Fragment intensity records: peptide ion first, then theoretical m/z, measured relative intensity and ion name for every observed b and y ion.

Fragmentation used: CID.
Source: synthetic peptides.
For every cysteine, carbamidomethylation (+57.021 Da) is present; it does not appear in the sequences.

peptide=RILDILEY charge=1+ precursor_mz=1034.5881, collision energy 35
383.277	3	b3
498.303	81	b4
611.388	20	b5
724.472	20	b6
853.514	100	b7

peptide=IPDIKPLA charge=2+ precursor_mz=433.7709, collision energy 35
211.144	6	b2
300.192	2	y3
326.171	3	b3
332.705	2	b6^2+
377.229	100	y7^2+
389.247	8	b7^2+
428.287	3	y4
541.371	4	y5
567.350	1	b5
656.398	18	y6
753.451	7	y7
777.487	2	b7

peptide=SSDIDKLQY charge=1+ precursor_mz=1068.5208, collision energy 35
403.182	6	b4
423.224	1	y3
518.209	19	b5
551.319	10	y4
646.304	18	b6
666.346	9	y5
759.388	100	b7
779.430	15	y6
887.447	87	b8
894.457	4	y7

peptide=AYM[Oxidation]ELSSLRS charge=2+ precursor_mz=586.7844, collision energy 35
235.108	2	b2
262.151	7	y2
375.235	5	y3
382.143	4	b3
462.267	17	y4
469.734	23	y8^2+
511.186	8	b4
534.263	100	b9^2+
549.299	33	y5
551.266	5	y9^2+
624.270	17	b5
662.383	9	y6
711.302	10	b6
791.426	15	y7
798.334	1	b7
911.418	3	b8
938.461	7	y8

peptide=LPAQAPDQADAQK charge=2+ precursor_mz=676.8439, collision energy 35
211.144	2	b2
275.171	1	y2
282.181	3	b3
346.208	10	y3
410.240	8	b4
436.709	7	y8^2+
461.235	4	y4
472.228	3	y9^2+
481.277	18	b5
532.273	4	y5
536.257	2	y10^2+
571.775	2	y11^2+
620.302	54	y12^2+
660.331	12	y6
693.357	7	b7
775.358	4	y7
821.415	3	b8
872.411	100	y8
892.452	3	b9
943.448	43	y9
1007.479	15	b10
1071.506	5	y10
1078.516	4	b11
1142.544	16	y11
1206.575	5	b12

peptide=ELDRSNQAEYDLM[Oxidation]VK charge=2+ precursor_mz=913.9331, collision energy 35
393.217	11	y3
506.301	37	y4
621.328	11	y5
661.286	11	b11^2+
735.356	37	y12^2+
784.391	11	y6
791.346	11	b13^2+
840.880	11	b14^2+
843.396	16	b7
849.412	32	y14^2+
1043.475	26	b9
1206.539	16	b10
1321.566	100	b11
1434.650	21	b12
1581.685	16	b13
1680.753	11	b14

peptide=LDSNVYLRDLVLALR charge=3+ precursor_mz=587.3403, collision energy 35
229.118	7	b2
286.200	2	y5^2+
288.203	4	y2
359.240	16	y3
430.193	1	b4
472.324	55	y4
478.306	8	y8^2+
481.259	4	b8^2+
529.262	9	b5
534.848	7	y9^2+
538.772	6	b9^2+
571.393	32	y5
595.314	9	b10^2+
616.380	31	y10^2+
644.848	42	b11^2+
665.914	14	y11^2+
684.477	3	y6
692.325	4	b6
701.390	11	b12^2+
722.935	10	y12^2+
736.909	6	b13^2+
766.451	100	y13^2+
793.451	2	b14^2+
799.504	5	y7
805.409	1	b7
823.965	27	y14^2+
961.510	1	b8
1076.537	3	b9
1189.621	2	b10

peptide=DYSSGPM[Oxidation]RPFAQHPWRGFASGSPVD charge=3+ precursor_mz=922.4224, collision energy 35
330.166	16	y3
417.198	3	y4
561.251	3	y6
632.289	3	y7
638.309	10	y12^2+
677.298	3	b12^2+
706.839	4	y13^2+
745.828	29	b13^2+
779.357	4	y8
794.354	4	b14^2+
836.378	6	y9
879.921	3	y16^2+
887.394	3	b15^2+
910.372	4	b8
928.447	3	y17^2+
965.444	7	b16^2+
992.480	3	y10
993.955	1	b17^2+
1006.498	3	y18^2+
1067.489	12	b18^2+
1080.016	3	y19^2+
1103.008	25	b19^2+
1128.542	9	y20^2+
1146.524	10	b20^2+
1154.494	3	b10
1157.053	9	y21^2+
1175.035	19	b21^2+
1178.559	23	y11
1200.569	13	y22^2+
1218.551	100	b22^2+
1225.531	3	b11
1244.085	12	y23^2+
1275.612	29	y12
1316.611	3	b24^2+
1353.589	7	b12
1412.671	3	y13
1490.648	6	b13